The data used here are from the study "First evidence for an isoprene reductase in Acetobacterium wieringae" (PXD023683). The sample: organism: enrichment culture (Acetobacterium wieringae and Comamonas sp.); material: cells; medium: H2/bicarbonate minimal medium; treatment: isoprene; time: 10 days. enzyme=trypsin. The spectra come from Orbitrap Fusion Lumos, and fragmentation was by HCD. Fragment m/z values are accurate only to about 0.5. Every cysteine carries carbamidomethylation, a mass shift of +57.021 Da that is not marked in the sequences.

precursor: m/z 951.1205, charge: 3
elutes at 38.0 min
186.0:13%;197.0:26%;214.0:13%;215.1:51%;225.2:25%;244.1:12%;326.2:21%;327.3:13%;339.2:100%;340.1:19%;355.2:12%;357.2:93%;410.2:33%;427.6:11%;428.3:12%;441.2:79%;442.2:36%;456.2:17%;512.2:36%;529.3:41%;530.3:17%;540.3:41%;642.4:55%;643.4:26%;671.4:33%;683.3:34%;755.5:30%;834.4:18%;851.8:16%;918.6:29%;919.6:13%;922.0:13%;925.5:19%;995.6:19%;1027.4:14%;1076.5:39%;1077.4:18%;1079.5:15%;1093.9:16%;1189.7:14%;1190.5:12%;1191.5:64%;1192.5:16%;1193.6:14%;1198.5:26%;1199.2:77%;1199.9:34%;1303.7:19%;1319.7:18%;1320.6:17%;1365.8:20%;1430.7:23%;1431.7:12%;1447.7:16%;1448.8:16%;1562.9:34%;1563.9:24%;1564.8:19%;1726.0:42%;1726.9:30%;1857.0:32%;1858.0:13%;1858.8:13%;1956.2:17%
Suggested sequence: ELNVPLDDVMYDQQDSAYILSGHTK
How sure: 0.99
Alternatives: none
PTMs: none; Molecular formula: C124H191N31O44S; Theoretical neutral mass: 2850.3382 Da; Explained intensity: 57%; Cleavages seen: 14 of 24; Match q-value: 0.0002; Neutral mass: 2850.340 Da; Residues whose order the peaks leave open: E1-N3, P5-L6, D7-V9, S16-A17, S21-K25
Fragment annotation:
339.2  b3-H2O
357.2  b3
1191.5  y11
642.4  y6
215.1  a2
1726.0  y15
529.3  y5
1076.5  y10
1562.9  y14
1857.0  y16
755.5  y7
1726.9  y15 isotope
918.6  y8
1198.5  y21++
643.4  y6 isotope
225.2  b2-H2O
1563.9  y14 isotope
1430.7  y13-NH3
995.6  b9
1077.4  y10 isotope
1319.7  y12
456.2  b4
1320.6  y12 isotope
530.3  y5 isotope
1447.7  y13
1093.9  y19++
1192.5  y11 isotope
1448.8  y13 isotope
1189.7  y21-H2O++
919.6  y8 isotope
1858.0  y16 isotope
1431.7  y13-NH3 isotope
428.3  a4